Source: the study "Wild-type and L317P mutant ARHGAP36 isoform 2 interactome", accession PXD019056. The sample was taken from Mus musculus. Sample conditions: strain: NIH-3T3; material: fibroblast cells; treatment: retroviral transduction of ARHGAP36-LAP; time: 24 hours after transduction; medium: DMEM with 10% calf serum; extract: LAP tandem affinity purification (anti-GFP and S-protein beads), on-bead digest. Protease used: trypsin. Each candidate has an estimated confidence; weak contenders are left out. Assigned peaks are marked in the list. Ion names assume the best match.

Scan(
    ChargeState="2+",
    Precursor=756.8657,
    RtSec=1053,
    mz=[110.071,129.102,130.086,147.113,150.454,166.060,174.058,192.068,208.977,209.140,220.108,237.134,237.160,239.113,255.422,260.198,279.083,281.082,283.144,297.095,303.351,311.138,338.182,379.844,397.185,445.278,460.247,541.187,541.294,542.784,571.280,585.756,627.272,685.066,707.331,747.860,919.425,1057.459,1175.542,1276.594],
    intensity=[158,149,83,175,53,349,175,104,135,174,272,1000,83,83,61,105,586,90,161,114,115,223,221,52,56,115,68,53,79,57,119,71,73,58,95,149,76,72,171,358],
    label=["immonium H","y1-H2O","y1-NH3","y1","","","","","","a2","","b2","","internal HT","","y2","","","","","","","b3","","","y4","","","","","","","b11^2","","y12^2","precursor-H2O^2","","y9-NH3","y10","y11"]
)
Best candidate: VHTTQEQEDNAIK (confidence 99%)
Chemical formula: C62H101N19O25
Calculated monoisotopic mass: 1511.7216 Da
Precursor error: -3.1 ppm
Matched intensity: 50%
Backbone bonds with an ion: 6 of 12
Protein match: Proliferation marker protein Ki-67 (Mki67, E9PVX6)
Location: 1627-1639
Protein's organism: Mus musculus
Observed mass: 1511.717 Da
Residues whose order the peaks leave open: T4-D9, N10-A11